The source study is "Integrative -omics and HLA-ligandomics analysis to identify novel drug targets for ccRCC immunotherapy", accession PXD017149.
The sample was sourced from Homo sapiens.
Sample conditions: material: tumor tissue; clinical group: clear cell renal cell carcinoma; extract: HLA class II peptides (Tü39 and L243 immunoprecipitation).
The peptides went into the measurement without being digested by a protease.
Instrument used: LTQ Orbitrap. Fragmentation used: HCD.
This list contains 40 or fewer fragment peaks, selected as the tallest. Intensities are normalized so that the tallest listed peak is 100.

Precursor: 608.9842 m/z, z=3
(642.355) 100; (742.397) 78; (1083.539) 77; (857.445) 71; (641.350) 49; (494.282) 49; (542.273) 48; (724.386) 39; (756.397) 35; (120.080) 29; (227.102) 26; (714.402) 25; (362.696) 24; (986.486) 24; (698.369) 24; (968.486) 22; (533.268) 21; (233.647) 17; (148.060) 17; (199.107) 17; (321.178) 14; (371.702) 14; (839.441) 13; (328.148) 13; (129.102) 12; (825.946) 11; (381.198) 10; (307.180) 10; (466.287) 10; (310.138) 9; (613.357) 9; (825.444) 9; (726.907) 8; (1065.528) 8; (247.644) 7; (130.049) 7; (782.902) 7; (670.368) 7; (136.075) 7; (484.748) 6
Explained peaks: 642.36 [y6], 742.40 [b6], 1083.54 [y10], 857.45 [y8], 641.35 [b5], 494.28 [b4], 542.27 [y10(2+)], 724.39 [b6-18], 756.40 [y7], 120.08 [imm(F)], 227.10 [internal PE], 714.40 [a6], 362.70 [b6-18(2+)], 986.49 [y9], 968.49 [b8], 533.27 [y10-18(2+)], 148.06 [y1], 199.11 [internal TP], 321.18 [b5(2+)], 371.70 [b6(2+)], 839.44 [b7], 328.15 [internal TPE], 381.20 [b3], 466.29 [a4], 310.14 [internal TPE-18], 613.36 [a5], 1065.53 [y10-18], 247.64 [b4(2+)], 130.05 [y1-18], 782.90 [b14(2+)], 484.75 [b8(2+)]
Candidate: RHSIFTPETNPRAGLE
Match confidence: 99%
Alternatives: none close
Modified residues: none
Explained intensity: 89%
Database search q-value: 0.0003
Organism: Homo sapiens
Observed mass: 1823.931 Da
Order taken from the database: R1-S3, P11-G14